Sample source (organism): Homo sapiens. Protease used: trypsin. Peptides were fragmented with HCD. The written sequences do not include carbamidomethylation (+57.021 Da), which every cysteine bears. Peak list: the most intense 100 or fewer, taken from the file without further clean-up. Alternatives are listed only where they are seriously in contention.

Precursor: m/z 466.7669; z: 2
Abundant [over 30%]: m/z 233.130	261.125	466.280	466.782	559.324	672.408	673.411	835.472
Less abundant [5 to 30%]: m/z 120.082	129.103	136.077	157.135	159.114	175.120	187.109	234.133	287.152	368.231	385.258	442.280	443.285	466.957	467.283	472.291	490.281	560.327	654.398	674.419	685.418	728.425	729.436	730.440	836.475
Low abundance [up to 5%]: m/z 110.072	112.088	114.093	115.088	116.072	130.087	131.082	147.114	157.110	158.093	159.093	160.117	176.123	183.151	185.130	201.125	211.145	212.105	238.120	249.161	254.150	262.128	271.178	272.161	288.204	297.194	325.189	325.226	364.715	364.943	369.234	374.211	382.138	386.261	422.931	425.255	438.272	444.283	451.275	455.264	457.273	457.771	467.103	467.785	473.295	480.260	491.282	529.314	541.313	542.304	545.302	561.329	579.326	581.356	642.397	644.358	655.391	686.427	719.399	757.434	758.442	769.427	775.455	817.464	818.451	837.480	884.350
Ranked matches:
- PYLSSPLR (confidence 99%)
Modifications: none
Molecular formula: C43H69N11O12
Calculated monoisotopic mass: 931.5127 Da
Share of listed intensity explained: 56%
Protein match: E1A-binding protein p400 (EP400, Q96L91)
Protein positions: 1272-1279
Species: Homo sapiens
Measured neutral mass: 931.519 Da
Order not shown by the fragments: none
Fragment matches:
112.088  imm. R-NH3
136.077  imm. Y
157.110  y(1)-H2O
158.093  y(1)-NH3
175.120  y(1)
176.123  y(1) 13C
183.151  int PL-CO
201.125  int LS
211.145  int PL
233.130  a(2)
234.133  a(2) 13C
261.125  b(2)
262.128  b(2) 13C
271.178  y(2)-NH3
288.204  y(2)
368.231  y(3)-NH3
369.234  y(3)-NH3 13C
374.211  b(3)
385.258  y(3)
386.261  y(3) 13C
455.264  y(4)-NH3
472.291  y(4)
473.295  y(4) 13C
541.313  y(5)-H2O
559.324  y(5)
560.327  y(5) 13C
561.329  y(5) 13C2
654.398  y(6)-H2O
672.408  y(6)
673.411  y(6) 13C
674.419  y(6) 13C2
817.464  y(7)-H2O
818.451  y(7)-NH3
835.472  y(7)
836.475  y(7) 13C
837.480  y(7) 13C2